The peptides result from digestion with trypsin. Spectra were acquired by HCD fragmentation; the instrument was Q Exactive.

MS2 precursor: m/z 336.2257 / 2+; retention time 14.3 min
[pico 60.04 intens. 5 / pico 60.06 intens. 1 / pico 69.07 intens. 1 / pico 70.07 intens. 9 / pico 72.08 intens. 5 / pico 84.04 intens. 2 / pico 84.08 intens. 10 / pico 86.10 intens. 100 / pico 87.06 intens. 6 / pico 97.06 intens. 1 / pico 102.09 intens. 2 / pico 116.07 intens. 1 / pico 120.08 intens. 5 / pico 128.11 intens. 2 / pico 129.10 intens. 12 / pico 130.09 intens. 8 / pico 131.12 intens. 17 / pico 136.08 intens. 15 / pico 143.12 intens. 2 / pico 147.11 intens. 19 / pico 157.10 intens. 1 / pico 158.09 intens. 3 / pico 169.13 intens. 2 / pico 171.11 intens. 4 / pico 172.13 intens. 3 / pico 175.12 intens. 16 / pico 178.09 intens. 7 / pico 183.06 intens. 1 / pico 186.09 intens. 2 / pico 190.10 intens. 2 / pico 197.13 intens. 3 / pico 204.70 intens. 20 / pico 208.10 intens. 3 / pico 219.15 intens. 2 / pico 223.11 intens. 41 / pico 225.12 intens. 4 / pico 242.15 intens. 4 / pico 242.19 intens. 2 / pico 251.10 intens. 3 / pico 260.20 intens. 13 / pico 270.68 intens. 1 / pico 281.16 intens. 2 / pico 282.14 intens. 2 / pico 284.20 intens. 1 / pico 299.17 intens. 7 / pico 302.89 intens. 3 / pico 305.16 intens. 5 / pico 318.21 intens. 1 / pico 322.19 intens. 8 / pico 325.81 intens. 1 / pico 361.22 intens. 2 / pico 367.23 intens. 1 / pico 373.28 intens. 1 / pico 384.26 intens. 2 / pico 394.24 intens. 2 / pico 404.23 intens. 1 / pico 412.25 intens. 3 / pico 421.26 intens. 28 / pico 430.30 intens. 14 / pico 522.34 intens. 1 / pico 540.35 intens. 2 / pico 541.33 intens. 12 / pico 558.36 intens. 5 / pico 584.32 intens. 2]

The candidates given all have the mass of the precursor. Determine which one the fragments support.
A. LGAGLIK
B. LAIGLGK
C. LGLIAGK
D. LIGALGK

A: LGAGLIK. Tally of matched b and y ions: 9 for A, 2 for B, 4 for C and 3 for D.

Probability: 98%
Peak assignments: imm. L/I (86.10), y1 (147.11), y4 (430.30), y2 (260.20), y1-H2O (129.10), y6-NH3 (541.33), imm. K-NH3 (84.08), y1-NH3 (130.09), b4 (299.17), y6 (558.36), b3 (242.15), b2 (171.11), b5 (412.25), a2 (143.12), y2-H2O (242.19), b4-H2O (281.16), int. GAG (186.09), b5-H2O (394.24), a5 (384.26), int. GLI (284.20), y3 (373.28)